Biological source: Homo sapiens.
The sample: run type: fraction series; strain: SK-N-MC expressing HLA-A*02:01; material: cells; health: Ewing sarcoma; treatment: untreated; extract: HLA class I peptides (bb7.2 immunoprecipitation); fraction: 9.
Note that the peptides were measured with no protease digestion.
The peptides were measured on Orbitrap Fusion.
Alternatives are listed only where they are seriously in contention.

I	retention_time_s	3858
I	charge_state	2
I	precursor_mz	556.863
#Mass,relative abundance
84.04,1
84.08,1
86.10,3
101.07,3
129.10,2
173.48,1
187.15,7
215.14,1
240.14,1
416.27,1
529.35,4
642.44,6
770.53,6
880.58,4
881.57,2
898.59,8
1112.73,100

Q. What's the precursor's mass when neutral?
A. First m/z − 1.00728, then × 2: 1111.711 Da.

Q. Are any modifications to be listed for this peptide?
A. The answer is no.

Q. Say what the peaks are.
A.
416.27 y3 +RQL
529.35 y4 +L
642.44 y5 +L
770.53 y6 +K
898.59 y7 +Q
215.14 b2 +TL
881.57 y7-NH3
187.15 a2
1112.73 parent
84.04 immonium Q-NH3
84.08 immonium K-NH3
86.10 immonium L/I
101.07 immonium Q

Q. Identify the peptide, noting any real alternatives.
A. TLQKLLRQL, 0.99

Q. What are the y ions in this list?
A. y3, y4, y5, y6 and y7.

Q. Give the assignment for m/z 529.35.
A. m/z 529.35 is due to y4, that is, the last 4 residues (LRQL), charge 1+.

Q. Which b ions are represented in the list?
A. b2.